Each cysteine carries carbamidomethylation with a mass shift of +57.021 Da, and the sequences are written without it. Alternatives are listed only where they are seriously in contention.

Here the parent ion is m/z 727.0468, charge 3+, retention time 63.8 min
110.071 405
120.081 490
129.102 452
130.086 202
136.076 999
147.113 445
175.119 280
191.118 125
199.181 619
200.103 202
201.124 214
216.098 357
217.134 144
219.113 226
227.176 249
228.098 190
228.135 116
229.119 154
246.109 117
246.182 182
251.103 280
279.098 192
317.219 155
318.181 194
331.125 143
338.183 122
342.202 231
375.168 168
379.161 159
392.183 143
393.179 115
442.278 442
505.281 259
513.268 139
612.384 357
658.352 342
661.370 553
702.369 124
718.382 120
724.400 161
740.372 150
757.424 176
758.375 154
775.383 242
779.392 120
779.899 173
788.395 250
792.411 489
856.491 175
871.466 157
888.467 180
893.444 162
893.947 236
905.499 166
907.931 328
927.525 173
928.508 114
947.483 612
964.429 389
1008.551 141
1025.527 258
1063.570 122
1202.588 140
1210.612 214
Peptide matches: {"VTHYVSALGTSGTLMGVGMGLK": "confident, 99%"}
Formula: C95H159N25O29S2
Calculated mass: 2178.1177 Da
Mass error: +0.4 ppm
Matched intensity: 40%
Source protein: O-acetylserine (thiol)-lyase (GQ588_07965, A0A857DJC8)
Protein's organism: Dehalobacter restrictus
Residues whose order the peaks leave open: V1-T2, Y4-L8, G9-S11, G12-T13, G18-M19, G20-L21
Labelled peaks: 110.071 -> H immonium, 129.102 -> y1-H2O, 130.086 -> y1-NH3, 136.076 -> Y immonium, 147.113 -> y1, 201.124 -> b2, 228.098 -> internal-GTS-H2O, 246.109 -> internal-GTS, 317.219 -> y3, 338.183 -> b3, 505.281 -> y5, 661.370 -> y7, 702.369 -> y15-H2O^2, 740.372 -> b7-H2O, 775.383 -> y8-NH3, 779.392 -> b16-H2O^2, 779.899 -> b16-H2O^2 iso1, 788.395 -> b16^2, 792.411 -> y8, 871.466 -> b8, 888.467 -> y9-NH3, 905.499 -> y9, 1063.570 -> y11

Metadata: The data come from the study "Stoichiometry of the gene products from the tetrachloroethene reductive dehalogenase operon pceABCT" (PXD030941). organism=Dehalobacter restrictus. The proteins were cleaved with trypsin. Instrument: Orbitrap Exploris 480; fragmentation: HCD.